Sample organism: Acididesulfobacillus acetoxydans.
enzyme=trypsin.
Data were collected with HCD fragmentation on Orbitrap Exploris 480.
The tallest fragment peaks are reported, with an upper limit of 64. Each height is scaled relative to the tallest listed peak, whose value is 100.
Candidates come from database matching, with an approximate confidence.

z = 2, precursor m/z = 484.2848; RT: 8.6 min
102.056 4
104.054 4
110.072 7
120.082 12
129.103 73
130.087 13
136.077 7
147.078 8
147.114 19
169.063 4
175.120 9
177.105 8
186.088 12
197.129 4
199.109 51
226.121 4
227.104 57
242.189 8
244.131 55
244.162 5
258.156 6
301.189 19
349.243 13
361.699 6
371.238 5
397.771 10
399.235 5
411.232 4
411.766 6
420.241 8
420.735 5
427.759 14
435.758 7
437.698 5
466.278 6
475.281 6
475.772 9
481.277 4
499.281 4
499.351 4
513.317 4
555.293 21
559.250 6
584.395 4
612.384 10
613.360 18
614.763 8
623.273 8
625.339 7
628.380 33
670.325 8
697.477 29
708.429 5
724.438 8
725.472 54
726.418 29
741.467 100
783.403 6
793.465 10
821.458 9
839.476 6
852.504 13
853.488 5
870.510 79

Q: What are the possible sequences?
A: PEIERPVK
Confidence in the match: 0.99

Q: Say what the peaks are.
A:
ion	m/z
y6	741.467
y7	870.510
y1-18	129.103
b2	227.104
a2	199.109
y5	628.380
y1	147.114
y7-18	852.504
y1-17	130.087
a7	793.465
b7	821.458
parent-17^2+	475.772
y6-17	724.438
b5	625.339
y7^2+	435.758
b6^2+	361.699
parent-18^2+	475.281
int IER	399.235
y7-17	853.488
y6^2+	371.238
b7^2+	411.232
E immonium	102.056
int PV	197.129

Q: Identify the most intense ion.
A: The annotation at m/z 741.467 is y6, which stands for the last 6 residues (IERPVK), charge 1+.

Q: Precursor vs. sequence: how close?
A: The calculated m/z is 484.2822, so the error is +5.4 ppm.